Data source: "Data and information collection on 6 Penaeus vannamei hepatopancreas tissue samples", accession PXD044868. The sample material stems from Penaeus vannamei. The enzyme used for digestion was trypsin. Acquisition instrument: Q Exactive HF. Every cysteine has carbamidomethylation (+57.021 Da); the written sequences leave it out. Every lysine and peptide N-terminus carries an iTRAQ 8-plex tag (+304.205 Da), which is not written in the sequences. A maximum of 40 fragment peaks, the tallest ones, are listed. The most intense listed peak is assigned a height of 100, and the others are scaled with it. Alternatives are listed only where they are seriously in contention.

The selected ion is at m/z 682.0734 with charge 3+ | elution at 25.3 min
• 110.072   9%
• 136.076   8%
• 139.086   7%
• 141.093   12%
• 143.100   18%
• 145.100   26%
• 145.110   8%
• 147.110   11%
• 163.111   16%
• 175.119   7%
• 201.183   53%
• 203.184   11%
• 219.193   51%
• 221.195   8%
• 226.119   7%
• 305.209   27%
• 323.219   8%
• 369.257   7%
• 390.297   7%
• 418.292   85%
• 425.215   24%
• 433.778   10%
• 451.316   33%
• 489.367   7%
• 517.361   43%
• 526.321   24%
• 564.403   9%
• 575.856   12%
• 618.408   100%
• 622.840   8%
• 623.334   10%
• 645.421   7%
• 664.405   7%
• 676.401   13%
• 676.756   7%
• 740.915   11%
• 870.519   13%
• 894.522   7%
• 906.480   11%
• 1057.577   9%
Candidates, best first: {"KEANVSNEIK": 0.99}
Modified residues: only the fixed ones | Calculated mass: 2043.2092 Da | Matched intensity: 17% | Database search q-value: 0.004 | Protein: Endoplasmic reticulum transmembrane protein (C7M84_006418, A0A423TF23) | Organism: Penaeus vannamei | Stretches of unproven order: A3-N4, S6-N7
Fragment annotation: [(451.316, "y1"), (564.403, "y2"), (894.522, "y5"), (369.257, "b1^2+"), (433.778, "b2^2+"), (526.321, "b4^2+"), (575.856, "b5^2+"), (676.401, "b7^2+"), (740.915, "b8^2+")]